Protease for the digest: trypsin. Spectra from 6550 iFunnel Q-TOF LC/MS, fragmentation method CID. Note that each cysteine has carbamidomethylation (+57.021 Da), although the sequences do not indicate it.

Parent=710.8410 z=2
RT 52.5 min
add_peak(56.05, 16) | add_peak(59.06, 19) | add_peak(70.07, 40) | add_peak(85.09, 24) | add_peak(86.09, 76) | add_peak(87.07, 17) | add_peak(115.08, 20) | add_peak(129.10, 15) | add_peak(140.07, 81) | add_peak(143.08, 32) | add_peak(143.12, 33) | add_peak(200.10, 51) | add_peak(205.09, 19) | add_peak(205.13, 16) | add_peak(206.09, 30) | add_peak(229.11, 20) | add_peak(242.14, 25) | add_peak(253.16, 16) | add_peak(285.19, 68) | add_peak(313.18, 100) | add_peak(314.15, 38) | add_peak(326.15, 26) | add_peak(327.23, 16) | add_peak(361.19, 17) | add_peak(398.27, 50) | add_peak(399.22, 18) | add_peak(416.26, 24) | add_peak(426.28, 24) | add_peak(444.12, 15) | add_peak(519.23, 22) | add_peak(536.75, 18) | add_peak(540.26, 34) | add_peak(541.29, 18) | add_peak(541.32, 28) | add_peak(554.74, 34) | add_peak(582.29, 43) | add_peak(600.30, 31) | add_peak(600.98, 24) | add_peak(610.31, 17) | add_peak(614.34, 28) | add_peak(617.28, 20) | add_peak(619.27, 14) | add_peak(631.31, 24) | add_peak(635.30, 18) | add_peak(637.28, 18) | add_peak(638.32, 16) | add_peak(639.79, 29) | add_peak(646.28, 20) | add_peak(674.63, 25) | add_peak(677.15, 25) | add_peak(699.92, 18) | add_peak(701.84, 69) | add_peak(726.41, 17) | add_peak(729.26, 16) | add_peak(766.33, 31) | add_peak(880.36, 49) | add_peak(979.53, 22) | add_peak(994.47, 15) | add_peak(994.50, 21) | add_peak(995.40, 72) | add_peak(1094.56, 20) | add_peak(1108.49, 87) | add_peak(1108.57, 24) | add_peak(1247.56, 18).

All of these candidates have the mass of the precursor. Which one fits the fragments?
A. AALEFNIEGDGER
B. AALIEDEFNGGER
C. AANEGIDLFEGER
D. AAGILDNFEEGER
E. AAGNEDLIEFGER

AAGILDNFEEGER, listed as D.

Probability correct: 99%
What each peak is: 86.09 immonium L/I; 143.08 b2; 200.10 b3; 285.19 a4; 313.18 b4; 361.19 y3; 398.27 a5; 426.28 b5; 541.29 b6; 554.74 y9²⁺; 619.27 y5; 638.32 b7-NH3; 639.79 y11²⁺; 701.84 parent-H2O²⁺; 766.33 y6; 880.36 y7; 995.40 y8; 1108.49 y9